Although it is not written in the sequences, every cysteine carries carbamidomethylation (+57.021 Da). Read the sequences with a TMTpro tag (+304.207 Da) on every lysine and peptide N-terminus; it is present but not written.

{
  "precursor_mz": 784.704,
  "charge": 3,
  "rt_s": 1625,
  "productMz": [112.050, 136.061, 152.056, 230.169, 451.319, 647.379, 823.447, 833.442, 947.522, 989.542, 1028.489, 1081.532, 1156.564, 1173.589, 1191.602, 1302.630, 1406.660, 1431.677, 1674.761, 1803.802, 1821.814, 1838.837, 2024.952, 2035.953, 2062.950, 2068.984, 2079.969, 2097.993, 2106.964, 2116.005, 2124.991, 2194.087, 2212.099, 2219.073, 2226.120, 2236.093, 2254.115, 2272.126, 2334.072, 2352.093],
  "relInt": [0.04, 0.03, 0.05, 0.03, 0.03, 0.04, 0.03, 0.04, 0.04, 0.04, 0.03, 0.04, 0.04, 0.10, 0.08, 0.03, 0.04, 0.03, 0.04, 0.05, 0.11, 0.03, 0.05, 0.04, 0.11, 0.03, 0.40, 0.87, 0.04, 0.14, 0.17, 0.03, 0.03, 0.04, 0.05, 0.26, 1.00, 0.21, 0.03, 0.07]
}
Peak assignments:
y1: 451.32
b3: 647.38
y4: 823.45
b5: 833.44
b6: 989.54
y6: 1081.53
b8-98: 1173.59
b9-98: 1302.63
b10-98: 1431.68
b12-98: 1674.76
b13-98: 1803.80
parent: 2352.09
Call: RGEGERS[Phospho]DEENEEK
Chance of being right: 90%
Theoretical neutral mass: 2351.0888 Da; Explained intensity: 12%; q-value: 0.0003; Taxon: Mus musculus; Precursor neutral mass: 2351.090 Da

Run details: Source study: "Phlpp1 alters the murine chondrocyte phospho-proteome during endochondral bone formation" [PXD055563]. Sampled organism(s): Mus musculus. Recorded for this sample: material: chondrocytes; extract: phosphopeptide enriched (Fe-NTA); fraction: 02. Protein cleavage by trypsin. Data acquired on Orbitrap Fusion Lumos.